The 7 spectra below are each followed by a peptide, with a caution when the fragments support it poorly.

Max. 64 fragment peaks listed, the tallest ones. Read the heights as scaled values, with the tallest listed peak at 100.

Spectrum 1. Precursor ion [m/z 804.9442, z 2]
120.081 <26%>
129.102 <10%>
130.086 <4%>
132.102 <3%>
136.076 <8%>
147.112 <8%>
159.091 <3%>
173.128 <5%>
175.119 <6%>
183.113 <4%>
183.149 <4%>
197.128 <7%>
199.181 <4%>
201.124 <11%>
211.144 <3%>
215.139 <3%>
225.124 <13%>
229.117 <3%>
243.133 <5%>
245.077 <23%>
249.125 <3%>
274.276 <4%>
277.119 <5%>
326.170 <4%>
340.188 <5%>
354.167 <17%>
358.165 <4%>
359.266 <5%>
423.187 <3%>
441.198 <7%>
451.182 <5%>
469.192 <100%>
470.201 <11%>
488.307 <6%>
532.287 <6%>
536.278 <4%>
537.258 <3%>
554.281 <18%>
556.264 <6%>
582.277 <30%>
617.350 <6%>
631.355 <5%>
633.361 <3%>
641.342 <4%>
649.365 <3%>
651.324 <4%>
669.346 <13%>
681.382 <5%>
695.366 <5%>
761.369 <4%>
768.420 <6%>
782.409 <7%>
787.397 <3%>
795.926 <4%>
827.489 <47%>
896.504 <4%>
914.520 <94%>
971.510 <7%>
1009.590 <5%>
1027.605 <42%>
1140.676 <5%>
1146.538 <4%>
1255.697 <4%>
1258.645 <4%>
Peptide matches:
#1 (pyro)-ELEDLLSPLEELVK: 75%
Fragment ions: 129.102: y1-H2O | 130.086: y1-NH3 | 147.112: y1 | 173.128: int(LS-CO) | 183.113: int(LS-H2O) | 183.149: int(PL-CO) | 197.128: a2 | 201.124: int(LS) | 211.144: int(PL) | 215.139: int(LE-CO) | 225.124: b2 | 229.117: int(DL) | 243.133: int(LE) | 245.077: int(ED) | 326.170: a3 | 340.188: int(PLE) | 354.167: b3 | 359.266: y3 | 441.198: a4 | 451.182: b4-H2O | 469.192: b4 | 488.307: y4 | 554.281: a5 | 582.277: b5 | 617.350: y5 | 681.382: int(PLEELV) | 695.366: b6 | 795.926: precursor-H2O^2+ | 827.489: y7 | 896.504: y8-H2O | 914.520: y8 | 1009.590: y9-H2O | 1027.605: y9 | 1140.676: y10 | 1255.697: y11

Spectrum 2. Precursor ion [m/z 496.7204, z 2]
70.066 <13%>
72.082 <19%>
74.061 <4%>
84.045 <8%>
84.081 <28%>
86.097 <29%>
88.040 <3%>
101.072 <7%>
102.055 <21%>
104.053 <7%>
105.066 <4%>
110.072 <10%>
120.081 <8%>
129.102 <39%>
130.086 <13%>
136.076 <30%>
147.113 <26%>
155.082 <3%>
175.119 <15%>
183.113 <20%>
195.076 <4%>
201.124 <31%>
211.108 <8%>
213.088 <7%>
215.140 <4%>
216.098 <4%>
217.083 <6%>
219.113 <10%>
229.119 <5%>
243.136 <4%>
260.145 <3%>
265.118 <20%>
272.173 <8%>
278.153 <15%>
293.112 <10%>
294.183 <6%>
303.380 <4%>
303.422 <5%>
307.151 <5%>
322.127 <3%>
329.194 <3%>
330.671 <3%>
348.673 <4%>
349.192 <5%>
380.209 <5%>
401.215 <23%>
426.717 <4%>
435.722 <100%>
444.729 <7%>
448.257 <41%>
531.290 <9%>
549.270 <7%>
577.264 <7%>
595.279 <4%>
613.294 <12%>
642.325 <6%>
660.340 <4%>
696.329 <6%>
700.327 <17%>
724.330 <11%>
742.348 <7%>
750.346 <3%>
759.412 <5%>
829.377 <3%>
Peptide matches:
#1 YESPDPER: 75%
Fragment ions: 70.066: Imm-P | 84.045: Imm-E-H2O | 88.040: Imm-D | 102.055: Imm-E | 136.076: Imm-Y | 175.119: y1 | 265.118: a2 | 293.112: b2 | 307.151: y5^2+ | 401.215: y3 | 595.279: y5-H2O | 613.294: y5 | 700.327: y6 | 829.377: y7

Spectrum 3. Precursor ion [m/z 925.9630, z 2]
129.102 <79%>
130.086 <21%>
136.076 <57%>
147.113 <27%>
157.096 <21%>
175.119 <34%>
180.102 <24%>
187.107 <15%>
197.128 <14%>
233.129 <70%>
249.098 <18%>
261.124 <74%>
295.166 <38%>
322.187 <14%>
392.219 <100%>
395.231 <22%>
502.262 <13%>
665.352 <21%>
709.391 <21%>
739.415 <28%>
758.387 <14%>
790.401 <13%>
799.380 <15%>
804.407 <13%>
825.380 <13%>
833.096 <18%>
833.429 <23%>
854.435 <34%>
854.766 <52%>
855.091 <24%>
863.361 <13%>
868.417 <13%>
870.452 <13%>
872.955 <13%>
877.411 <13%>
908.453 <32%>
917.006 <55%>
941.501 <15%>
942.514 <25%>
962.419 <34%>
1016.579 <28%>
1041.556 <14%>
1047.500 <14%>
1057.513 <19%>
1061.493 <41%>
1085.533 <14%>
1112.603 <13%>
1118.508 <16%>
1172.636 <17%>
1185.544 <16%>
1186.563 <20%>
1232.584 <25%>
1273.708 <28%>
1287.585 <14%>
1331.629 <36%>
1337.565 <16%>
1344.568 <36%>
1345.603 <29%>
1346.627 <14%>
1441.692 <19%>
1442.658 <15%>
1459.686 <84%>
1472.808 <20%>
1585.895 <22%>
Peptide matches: unassigned

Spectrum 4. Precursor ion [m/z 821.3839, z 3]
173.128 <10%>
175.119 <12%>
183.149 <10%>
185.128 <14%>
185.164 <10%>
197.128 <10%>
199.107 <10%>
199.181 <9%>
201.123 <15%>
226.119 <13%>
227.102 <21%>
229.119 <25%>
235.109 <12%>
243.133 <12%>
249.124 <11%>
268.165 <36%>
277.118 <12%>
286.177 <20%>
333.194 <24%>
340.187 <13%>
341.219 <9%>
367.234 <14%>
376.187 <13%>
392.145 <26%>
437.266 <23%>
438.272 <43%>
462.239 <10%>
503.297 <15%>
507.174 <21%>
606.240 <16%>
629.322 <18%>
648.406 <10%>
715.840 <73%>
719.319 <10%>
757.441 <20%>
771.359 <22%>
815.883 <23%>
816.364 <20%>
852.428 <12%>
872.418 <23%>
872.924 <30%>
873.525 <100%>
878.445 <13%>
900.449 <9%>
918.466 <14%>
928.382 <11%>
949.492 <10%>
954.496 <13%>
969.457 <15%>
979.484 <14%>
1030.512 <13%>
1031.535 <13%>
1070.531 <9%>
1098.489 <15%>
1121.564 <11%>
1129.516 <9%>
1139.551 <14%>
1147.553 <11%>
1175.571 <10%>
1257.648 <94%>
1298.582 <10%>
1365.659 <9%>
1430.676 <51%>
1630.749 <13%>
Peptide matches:
#1 IDFEDVIAEPEGTH(cam)SFDGIWK: 20%
#2 IDFEDVIAEPE(cam)GTHSFDGIWK: 20%
The doubt is over which residue is modified.
Fragment ions for the first candidate: 201.123: a2 | 229.119: b2 | 333.194: y2 | 376.187: b3 | 392.145: int(DFE) | 503.297: y4 | 507.174: int(DFED) | 715.840: y12^2+ | 719.319: b6 | 771.359: y13-H2O^2+ | 815.883: y14^2+ | 852.428: y7 | 872.418: y15^2+ | 872.924: y15^2+ isotope | 979.484: y17^2+ | 1147.553: y9 | 1430.676: y12 | 1630.749: y14

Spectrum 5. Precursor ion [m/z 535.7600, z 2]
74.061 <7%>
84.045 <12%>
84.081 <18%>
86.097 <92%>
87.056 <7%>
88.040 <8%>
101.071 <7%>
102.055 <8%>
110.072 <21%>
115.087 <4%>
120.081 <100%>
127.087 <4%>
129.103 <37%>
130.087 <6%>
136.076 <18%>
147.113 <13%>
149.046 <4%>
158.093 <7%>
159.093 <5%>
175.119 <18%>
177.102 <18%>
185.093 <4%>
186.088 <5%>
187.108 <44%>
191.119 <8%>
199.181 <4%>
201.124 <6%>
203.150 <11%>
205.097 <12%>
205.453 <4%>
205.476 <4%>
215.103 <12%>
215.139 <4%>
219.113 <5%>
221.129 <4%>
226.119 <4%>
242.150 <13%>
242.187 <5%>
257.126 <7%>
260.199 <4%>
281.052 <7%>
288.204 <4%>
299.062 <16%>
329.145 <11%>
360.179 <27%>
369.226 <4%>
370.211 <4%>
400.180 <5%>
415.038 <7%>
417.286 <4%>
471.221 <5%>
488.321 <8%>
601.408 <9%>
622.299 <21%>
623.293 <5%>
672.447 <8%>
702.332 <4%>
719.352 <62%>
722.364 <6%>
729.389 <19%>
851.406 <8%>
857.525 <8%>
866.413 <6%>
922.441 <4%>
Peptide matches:
#1 GFFPSSC(pam)VR: 70%
Fragment ions: 120.081: Imm-F | 158.093: y1-NH3 | 175.119: y1 | 177.102: a2 | 205.097: b2 | 360.179: y6^2+ | 622.299: y5 | 719.352: y6 | 866.413: y7

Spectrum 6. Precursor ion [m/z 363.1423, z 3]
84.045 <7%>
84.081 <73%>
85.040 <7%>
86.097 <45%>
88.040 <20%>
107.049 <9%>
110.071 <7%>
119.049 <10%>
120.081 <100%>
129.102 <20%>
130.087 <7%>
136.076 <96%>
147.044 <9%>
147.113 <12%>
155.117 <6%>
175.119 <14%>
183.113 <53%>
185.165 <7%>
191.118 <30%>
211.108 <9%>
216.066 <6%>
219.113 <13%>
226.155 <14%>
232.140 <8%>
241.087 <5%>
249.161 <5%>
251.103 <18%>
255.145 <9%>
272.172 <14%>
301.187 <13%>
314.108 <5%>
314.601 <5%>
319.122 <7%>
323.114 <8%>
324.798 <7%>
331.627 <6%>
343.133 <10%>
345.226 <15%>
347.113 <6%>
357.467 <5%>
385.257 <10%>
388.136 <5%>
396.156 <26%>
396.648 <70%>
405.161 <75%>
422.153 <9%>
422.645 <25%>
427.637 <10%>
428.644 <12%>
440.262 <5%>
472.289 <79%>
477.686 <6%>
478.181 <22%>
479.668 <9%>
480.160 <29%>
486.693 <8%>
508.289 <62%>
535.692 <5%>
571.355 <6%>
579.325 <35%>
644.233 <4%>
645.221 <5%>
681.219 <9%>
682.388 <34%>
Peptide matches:
#1 DYFEQYGK, carrying a potassium ion in place of a proton (+37.956 Da) at an undetermined site: 90%
Fragment ions: 84.045: Imm-Q-NH3 | 84.081: Imm-K-NH3 | 88.040: a1 | 120.081: Imm-F | 129.102: y1-H2O | 130.087: y1-NH3 | 136.076: Imm-Y | 147.113: y1 | 251.103: a2 | 323.114: y5-NH3^2+ | 324.798: y7^3+ | 331.627: y5^2+ | 357.467: precursor-NH3^3+ | 396.156: y6-H2O^2+ | 396.648: y6-NH3^2+ | 405.161: y6^2+ | 477.686: y7-H2O^2+ | 478.181: y7-NH3^2+ | 486.693: y7^2+ | 644.233: y5-H2O | 645.221: y5-NH3

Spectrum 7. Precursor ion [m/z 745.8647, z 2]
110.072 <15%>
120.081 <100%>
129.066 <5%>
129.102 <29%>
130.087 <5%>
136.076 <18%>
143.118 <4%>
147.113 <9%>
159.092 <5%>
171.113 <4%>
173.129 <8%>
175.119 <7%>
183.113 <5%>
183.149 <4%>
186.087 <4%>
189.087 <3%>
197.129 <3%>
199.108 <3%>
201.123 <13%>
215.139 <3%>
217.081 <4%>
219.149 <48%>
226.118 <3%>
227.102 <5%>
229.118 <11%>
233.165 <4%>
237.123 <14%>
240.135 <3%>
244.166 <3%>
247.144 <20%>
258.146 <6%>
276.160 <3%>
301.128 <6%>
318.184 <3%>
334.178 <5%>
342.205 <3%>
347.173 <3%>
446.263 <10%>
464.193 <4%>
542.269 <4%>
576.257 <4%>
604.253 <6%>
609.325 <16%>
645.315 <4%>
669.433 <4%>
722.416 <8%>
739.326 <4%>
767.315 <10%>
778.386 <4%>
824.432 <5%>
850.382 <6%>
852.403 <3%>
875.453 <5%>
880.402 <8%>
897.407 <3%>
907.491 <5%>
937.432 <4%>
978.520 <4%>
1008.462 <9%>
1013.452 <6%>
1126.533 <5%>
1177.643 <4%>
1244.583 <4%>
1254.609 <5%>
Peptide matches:
#1 FVATMYHYLQFA: 99%
Chemical formula: C73H99N15O17S
Mass error: +5.7 ppm
Cleavage: one end was not made by the enzyme
Fragment ions: 110.072: Imm-H | 120.081: Imm-F | 136.076: Imm-Y | 143.118: int(VA-CO) | 171.113: int(VA) | 219.149: a2 | 237.123: y2 | 247.144: b2 | 301.128: int(YH) | 318.184: b3 | 347.173: y3-H2O | 464.193: int(YHY) | 542.269: int(HYLQ) | 778.386: y6 | 850.382: b7 | 1013.452: b8 | 1126.533: b9 | 1244.583: y10 | 1254.609: b10

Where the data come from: The origin of the sample is Homo sapiens. Experimental condition: material: cells; extract: anti-Flag immunoprecipitation. Digestion of the proteins employed trypsin. Note that the data were acquired on Q Exactive HF with HCD fragmentation.